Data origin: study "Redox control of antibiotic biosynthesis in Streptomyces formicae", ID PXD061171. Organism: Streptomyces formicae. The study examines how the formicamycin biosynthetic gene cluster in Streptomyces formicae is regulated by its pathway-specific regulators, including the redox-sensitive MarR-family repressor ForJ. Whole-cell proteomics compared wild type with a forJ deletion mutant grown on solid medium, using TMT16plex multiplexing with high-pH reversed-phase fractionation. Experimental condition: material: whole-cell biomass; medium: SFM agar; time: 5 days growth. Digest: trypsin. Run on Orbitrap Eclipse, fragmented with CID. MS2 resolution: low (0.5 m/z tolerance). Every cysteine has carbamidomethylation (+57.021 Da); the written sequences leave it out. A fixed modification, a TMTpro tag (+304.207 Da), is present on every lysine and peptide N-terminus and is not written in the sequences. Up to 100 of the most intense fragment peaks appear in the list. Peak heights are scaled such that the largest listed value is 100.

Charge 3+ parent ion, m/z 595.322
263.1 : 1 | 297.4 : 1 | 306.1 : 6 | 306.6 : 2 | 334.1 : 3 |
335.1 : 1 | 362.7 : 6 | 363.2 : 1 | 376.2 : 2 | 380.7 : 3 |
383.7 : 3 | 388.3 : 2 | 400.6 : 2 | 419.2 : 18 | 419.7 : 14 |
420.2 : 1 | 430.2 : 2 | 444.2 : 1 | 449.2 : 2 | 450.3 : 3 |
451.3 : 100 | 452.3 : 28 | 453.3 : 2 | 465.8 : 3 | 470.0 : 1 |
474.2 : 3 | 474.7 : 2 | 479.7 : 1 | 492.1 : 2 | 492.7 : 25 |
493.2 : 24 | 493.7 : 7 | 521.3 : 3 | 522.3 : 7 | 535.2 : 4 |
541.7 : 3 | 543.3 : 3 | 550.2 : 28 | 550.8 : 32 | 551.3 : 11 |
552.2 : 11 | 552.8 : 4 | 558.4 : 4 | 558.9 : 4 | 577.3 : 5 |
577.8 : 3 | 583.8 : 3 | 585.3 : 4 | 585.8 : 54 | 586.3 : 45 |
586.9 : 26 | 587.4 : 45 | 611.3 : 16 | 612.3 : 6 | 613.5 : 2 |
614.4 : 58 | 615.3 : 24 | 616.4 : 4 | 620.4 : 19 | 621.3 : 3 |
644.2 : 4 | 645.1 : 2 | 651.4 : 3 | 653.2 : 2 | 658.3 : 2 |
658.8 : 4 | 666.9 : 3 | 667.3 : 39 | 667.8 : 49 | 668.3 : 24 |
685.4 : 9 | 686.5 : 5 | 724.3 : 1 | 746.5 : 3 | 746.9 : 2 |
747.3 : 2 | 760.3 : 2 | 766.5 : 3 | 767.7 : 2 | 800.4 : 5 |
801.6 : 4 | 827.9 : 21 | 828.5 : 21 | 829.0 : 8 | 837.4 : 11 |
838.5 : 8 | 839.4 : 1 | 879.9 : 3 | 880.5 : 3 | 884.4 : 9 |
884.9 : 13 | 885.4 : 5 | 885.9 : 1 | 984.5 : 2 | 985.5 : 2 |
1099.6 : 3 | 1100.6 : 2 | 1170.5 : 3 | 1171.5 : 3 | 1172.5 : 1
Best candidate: AFQDAFDAYK
Conf.: confident
Modifications: only the fixed ones; Molecular formula: C71[13C]14H124N14[15N]4O23; Monoisotopic mass: 1782.9438 Da; Intensity explained: 44%; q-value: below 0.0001; Protein: Putative ABC transporter solute-binding protein (KY5_0887c, A0A291Q342); Protein positions: 51-60
Annotation: 451.3 = y1; 614.4 = y2; 585.8 = b8 2+; 667.8 = b9 2+; 550.8 = b7 2+; 452.3 = y1 iso1; 492.7 = b6 2+; 615.3 = y2 iso1; 419.2 = b5 2+; 837.4 = b5; 685.4 = y3; 800.4 = y4; 1170.5 = b8; 1099.6 = b7; 766.5 = b4; 651.4 = b3; 1100.6 = b7 iso1; 984.5 = b6; 767.7 = b4 iso1; 985.5 = b6 iso1